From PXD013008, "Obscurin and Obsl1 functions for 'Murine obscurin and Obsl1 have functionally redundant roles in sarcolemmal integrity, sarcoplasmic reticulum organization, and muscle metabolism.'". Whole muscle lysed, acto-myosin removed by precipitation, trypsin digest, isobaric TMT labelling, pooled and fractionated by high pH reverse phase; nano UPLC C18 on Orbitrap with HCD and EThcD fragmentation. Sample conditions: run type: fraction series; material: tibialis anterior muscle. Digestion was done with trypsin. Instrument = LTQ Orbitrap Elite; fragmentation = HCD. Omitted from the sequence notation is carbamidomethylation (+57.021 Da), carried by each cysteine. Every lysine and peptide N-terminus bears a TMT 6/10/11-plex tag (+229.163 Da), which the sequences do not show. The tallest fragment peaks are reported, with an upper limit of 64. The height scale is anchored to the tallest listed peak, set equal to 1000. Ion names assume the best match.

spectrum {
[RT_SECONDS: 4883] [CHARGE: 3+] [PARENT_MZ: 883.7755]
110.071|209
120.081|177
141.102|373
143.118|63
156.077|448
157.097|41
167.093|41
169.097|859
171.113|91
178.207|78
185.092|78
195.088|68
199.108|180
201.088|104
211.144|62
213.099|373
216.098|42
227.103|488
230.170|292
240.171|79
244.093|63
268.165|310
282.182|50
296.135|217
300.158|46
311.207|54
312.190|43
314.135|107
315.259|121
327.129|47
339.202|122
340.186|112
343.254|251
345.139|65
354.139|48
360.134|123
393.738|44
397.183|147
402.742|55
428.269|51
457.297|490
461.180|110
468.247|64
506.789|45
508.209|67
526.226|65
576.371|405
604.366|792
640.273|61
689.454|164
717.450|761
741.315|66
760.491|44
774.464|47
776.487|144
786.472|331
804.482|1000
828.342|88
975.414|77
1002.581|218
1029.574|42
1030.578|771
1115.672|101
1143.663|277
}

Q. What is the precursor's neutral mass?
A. 2648.305 Da; that is (m/z − 1.00728) times 3.

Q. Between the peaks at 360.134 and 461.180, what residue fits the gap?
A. Here the gap is 101.046, a match for threonine (T) with its residue mass of 101.048.

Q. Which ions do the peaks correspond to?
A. 156.08: y1 +H | 213.10: y2 +G | 360.13: y3 +M(ox) | 461.18: y4 +T | 343.25: b1 +L | 457.30: b2 +N | 604.37: b3 +F | 717.45: b4 +L | 804.48: b5 +S | 1030.58: b7 +PE | 1143.66: b8 +L | 195.09: y2-H2O | 296.14: y3-CH4SO | 397.18: y4-CH4SO | 526.23: y5-CH4SO | 640.27: y6-CH4SO | 741.32: y7-CH4SO | 975.41: y9-CH4SO | 786.47: b5-H2O | 315.26: a1 | 576.37: a3 | 689.45: a4 | 776.49: a5 | 1002.58: a7 | 1115.67: a8 | 141.10: internal PA-CO | 143.12: internal AV-CO | 157.10: internal SP-CO | 169.10: internal PA | 171.11: internal AV | 185.09: internal SP | 199.11: internal PE-CO | 201.09: internal AE | 211.14: internal LP | 216.10: internal TN | 227.10: internal PE | 244.09: internal NE | 268.17: internal PAV | 282.18: internal LPA | 300.16: internal VAE | 314.14: internal SPE | 327.13: internal TNE-H2O | 339.20: internal PAVA | 340.19: internal PEL | 345.14: internal TNE | 468.25: internal PAVAE | 110.07: imm(H) | 120.08: imm(F) | 230.17: intact tag

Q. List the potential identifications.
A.
#1 LNFLSPELPAVAEFSTNETM(ox)GH [secure]

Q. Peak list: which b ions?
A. b1, b2, b3, b4, b5, b7 and b8.

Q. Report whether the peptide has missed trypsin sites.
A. None.